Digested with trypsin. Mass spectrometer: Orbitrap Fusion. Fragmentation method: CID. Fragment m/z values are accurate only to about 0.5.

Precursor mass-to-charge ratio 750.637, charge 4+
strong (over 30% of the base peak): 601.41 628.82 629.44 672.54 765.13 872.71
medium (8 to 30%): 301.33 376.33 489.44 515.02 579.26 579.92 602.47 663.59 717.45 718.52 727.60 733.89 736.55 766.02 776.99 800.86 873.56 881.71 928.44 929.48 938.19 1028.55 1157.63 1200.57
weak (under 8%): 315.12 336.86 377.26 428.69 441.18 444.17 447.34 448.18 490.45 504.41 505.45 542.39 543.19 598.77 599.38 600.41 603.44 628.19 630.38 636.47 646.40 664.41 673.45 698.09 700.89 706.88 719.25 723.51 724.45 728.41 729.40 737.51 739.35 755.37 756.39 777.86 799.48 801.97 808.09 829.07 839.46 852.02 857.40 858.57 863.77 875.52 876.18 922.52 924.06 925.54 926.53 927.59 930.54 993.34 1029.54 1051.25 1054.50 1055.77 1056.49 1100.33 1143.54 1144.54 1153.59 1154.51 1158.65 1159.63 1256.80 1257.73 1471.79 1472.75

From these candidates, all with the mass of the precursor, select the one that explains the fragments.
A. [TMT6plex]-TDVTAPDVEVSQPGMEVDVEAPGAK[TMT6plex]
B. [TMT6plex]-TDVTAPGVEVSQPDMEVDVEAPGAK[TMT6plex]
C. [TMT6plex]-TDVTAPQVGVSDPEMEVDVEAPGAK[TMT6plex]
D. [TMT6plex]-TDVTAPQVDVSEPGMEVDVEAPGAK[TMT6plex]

[TMT6plex]-TDVTAPDVEVSQPGMEVDVEAPGAK[TMT6plex], candidate A. b and y ions matched in the spectrum: 17 for A, 9 for B, 12 for C and 15 for D.

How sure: firm
Peak identities: 301.33 y4++; 376.33 y1; 377.26 y1 13C; 447.34 y2; 448.18 y2 13C; 504.41 y3; 505.45 y3 13C; 515.02 b8++; 601.41 y4; 602.47 y4 13C; 628.82 b10++; 646.40 b4; 672.54 y5; 673.45 y5 13C; 717.45 b5; 718.52 b5 13C; 727.60 b12-H2O++; 736.55 b12++; 765.13 y13++; 829.07 y14++; 872.71 y15++; 1028.55 b8; 1029.54 b8 13C; 1157.63 b9; 1158.65 b9 13C; 1200.57 b21++; 1256.80 b10; 1257.73 b10 13C; 1471.79 b12; 1472.75 b12 13C